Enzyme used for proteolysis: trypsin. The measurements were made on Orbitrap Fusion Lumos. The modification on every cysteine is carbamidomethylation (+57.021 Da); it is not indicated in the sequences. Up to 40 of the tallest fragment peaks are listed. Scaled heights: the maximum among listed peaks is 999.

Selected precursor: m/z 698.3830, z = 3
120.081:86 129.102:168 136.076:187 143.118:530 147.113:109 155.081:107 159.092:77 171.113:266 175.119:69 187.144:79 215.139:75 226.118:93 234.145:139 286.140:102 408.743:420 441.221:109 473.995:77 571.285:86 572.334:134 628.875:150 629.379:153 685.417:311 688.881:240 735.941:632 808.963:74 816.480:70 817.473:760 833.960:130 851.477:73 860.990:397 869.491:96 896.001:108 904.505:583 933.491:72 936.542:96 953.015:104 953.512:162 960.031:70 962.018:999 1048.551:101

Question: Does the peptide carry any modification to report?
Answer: No modification to report.

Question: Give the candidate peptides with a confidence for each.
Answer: GLDSSYTLILVDGKRVNSR (high, 99%)

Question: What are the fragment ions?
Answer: 175.12: y1; 816.48: y7; 408.74: y7^2; 572.33: y10^2; 628.88: y11^2; 685.42: y12^2; 735.94: y13^2; 817.47: y14^2; 860.99: y15^2; 904.51: y16^2; 962.02: y17^2; 171.11: b2; 286.14: b3; 808.96: y14-NH3^2; 953.02: y17-H2O^2; 953.51: y17-NH3^2; 143.12: a2; 187.14: TL-CO internal; 215.14: TL internal; 136.08: immonium Y; 629.38: y11^2 iso1